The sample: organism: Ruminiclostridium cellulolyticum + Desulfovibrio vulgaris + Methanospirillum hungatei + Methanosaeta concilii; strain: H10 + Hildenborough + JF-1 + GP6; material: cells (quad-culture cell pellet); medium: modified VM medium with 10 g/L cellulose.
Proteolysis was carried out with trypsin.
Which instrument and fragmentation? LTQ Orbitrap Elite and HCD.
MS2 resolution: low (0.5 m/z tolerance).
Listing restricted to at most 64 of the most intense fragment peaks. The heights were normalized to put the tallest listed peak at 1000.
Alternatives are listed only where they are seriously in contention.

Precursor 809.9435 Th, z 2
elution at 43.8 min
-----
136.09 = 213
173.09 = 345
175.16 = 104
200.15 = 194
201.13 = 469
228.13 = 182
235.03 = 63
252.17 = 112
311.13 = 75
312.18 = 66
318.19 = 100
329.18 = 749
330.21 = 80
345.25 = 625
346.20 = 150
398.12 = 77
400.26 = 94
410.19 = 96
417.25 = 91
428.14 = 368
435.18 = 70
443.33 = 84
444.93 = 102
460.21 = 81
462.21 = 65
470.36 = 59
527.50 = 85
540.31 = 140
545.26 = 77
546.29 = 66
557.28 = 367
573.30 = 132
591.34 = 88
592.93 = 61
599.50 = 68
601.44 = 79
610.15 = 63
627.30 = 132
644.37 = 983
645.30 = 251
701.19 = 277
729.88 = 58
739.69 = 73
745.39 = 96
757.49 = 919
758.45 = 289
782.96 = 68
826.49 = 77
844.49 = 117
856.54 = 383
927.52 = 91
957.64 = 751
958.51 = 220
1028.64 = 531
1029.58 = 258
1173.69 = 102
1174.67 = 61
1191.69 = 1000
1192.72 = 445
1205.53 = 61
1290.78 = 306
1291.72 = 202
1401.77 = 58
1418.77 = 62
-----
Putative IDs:
1) SIQVYATVISPDGLR 99%
Error: -0.1 ppm | Source protein: Kelch repeat-containing protein (Ccel_1097, B8HZV6) | Position in protein: 320-334 | Precursor neutral mass: 1617.872 Da | Order not fixed by the main ion series: S1-I2, G13-L14
Fragment annotation: [(175.16, "y1"), (345.25, "y3"), (460.21, "y4"), (557.28, "y5"), (644.37, "y6"), (757.49, "y7"), (856.54, "y8"), (957.64, "y9"), (1028.64, "y10"), (1191.69, "y11"), (1290.78, "y12"), (1418.77, "y13"), (201.13, "b2"), (329.18, "b3"), (428.14, "b4"), (591.34, "b5"), (443.33, "y4-NH3"), (540.31, "y5-NH3"), (627.30, "y6-NH3"), (470.36, "y9-H2O^2+"), (1173.69, "y11-H2O"), (1401.77, "y13-NH3"), (311.13, "b3-H2O"), (410.19, "b4-H2O"), (573.30, "b5-H2O"), (745.39, "b7-H2O"), (844.49, "b8-H2O"), (173.09, "a2"), (400.26, "a4"), (136.09, "imm Y"), (758.45, "y7 isotope"), (958.51, "y9 isotope"), (1029.58, "y10 isotope"), (1192.72, "y11 isotope"), (1291.72, "y12 isotope")]